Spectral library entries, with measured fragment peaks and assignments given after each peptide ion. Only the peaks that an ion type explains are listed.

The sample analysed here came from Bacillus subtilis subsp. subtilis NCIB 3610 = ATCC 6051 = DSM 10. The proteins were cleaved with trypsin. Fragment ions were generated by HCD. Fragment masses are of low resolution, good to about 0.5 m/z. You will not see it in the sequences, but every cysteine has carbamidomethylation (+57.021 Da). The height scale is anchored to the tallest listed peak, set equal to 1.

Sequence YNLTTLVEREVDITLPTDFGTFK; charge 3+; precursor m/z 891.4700
mass=912.4, height=1.000 y8
mass=278.2, height=0.728 b2
mass=913.4, height=0.601 y8 isotope
mass=457.0, height=0.407 y8++
mass=599.2, height=0.298 y5
mass=1141.9, height=0.258 y20++
mass=391.2, height=0.182 b3
mass=1091.3, height=0.171 y19++
mass=984.4, height=0.164 y17++
mass=1126.6, height=0.147 y10
mass=1041.0, height=0.146 y18++
mass=815.4, height=0.137 y7
mass=261.1, height=0.129 b2-NH3
mass=452.2, height=0.129 y4
mass=714.3, height=0.129 y6
mass=294.2, height=0.122 y2
mass=1025.5, height=0.113 y9
mass=894.4, height=0.099 y8-H2O
mass=600.3, height=0.092 y5 isotope
mass=1026.4, height=0.084 y9 isotope
mass=717.3, height=0.081 b12++
mass=492.2, height=0.080 b4
mass=250.1, height=0.077 a2
mass=395.2, height=0.076 y3
mass=816.4, height=0.067 y7 isotope
mass=575.2, height=0.064 b5-H2O
mass=895.5, height=0.063 y8-H2O isotope
mass=610.2, height=0.062 b10++
mass=475.1, height=0.056 b4-NH3
Certainty: 99%